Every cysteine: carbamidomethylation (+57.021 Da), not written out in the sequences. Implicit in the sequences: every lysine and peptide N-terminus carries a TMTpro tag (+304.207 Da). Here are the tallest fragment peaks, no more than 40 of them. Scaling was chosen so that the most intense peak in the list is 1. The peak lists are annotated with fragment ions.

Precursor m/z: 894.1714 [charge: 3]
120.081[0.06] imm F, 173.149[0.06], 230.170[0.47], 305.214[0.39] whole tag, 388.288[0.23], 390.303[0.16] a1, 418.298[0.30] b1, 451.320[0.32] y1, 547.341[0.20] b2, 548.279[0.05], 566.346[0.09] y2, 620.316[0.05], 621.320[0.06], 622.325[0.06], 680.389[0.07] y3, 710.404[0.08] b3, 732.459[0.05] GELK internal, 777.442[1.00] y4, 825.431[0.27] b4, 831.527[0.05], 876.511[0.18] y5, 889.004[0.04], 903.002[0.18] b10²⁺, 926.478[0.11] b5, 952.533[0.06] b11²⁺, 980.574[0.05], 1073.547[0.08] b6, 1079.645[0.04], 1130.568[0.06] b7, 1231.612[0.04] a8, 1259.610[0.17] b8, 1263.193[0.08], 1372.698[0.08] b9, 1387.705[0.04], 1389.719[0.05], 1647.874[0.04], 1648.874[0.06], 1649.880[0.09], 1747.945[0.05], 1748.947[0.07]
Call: IEYDTFGELKVPNDK 99%
Mods: only the fixed ones
Molecular formula: C104[13C]21H197N21[15N]6O36
Cleavages seen: 14 of 14
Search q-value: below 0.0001
Protein's organism: Homo sapiens
Measured neutral mass: 2679.492 Da
Residues whose order the peaks leave open: none

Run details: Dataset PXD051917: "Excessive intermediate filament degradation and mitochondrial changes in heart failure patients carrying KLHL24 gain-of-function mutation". The sample under study is from Homo sapiens. Proteolysis: trypsin. Precursors were fragmented using HCD; instrument: Orbitrap Exploris 480.